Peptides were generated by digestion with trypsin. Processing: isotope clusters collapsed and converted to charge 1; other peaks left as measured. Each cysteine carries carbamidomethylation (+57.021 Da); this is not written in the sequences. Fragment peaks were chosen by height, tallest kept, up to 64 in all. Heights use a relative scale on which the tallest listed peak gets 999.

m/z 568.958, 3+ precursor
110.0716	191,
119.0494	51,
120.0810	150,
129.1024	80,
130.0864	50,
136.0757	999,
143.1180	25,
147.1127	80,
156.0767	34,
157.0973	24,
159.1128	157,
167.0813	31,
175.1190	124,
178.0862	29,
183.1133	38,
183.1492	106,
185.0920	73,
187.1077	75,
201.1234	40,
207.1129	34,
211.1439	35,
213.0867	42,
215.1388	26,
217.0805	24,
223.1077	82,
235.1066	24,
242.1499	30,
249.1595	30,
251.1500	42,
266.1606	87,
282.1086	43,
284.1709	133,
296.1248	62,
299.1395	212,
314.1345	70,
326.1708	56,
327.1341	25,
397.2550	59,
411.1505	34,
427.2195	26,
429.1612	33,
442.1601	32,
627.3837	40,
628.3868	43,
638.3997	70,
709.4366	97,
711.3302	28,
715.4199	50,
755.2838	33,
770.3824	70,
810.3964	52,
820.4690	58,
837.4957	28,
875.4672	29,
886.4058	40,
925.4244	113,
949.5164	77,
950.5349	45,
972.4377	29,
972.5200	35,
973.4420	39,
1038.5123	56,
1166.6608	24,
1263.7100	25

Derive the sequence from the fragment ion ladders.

The 3+ precursor at m/z 568.958 corresponds to a neutral mass of 1703.852 Da.

y ladder from the C-terminus, baseline water + proton = 19.018:
y1 147.1127: +128.0949 = K
y2 284.1709: +137.0582 = H
y3 397.2550: +113.0841 = L/I
y? 638.3997: +241.1447 = a gap consistent with L/I + Q
y? 709.4366: +71.0369 = A
y? 837.4957: +128.0591 = Q
y? 1166.6608: +329.1651 = a stretch of undetermined residues
y? 1263.7100: +97.0492 = P
Spacing between the final y ion and MH+: 441.15 = a stretch of undetermined residues

b series from the N-terminal end, starting value H+ (1.007):
b2 327.1341: +326.1268 = tentatively Y + Y
b3 442.1601: +115.0260 = D
b? 755.2838: +313.1237 = a stretch of undetermined residues

Across the two ladders, b 755.2838 to the complement of y 1166.6608: 216.08 = a gap consistent with D + T, or E + S
Across the two ladders, b 755.2838 to the complement of y 837.4957: 113.09 = L/I

From these steps alone: <326.1268>DP<216.08>LQA<241.1447>LHK. I and L are not distinguished.

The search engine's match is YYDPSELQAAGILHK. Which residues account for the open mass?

YY weighs 326.127, for the gap of 326.1268.
SE weighs 216.075, for the gap of 216.08.
AGI weighs 241.143, for the gap of 241.1447.
Its calculated mass is 1703.852 Da, and the precursor gives 1703.852.

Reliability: confident
Explained peaks: imm(Y) (136.0757) | a2+ (299.1395) | imm(H) (110.0716) | y2+ (284.1709) | y7+ (709.4366) | y2-H2O+ (266.1606) | y1-H2O+ (129.1024) | y1+ (147.1127) | internal PS (185.0920) | y6+ (638.3997) | internal PSE (314.1345) | internal PSE-H2O (296.1248) | y3+ (397.2550) | y8-NH3+ (820.4690) | y1-NH3+ (130.0864) | internal DP (213.0867) | internal LH (251.1500) | internal DPSE (429.1612) | b6+ (755.2838) | b3+ (442.1601) | internal PS-H2O (167.0813) | internal LQ (242.1499) | y8+ (837.4957) | internal PSEL (427.2195) | y12+ (1263.7100) | b2+ (327.1341) | internal PS-CO (157.0973) | y11+ (1166.6608) | internal SE (217.0805)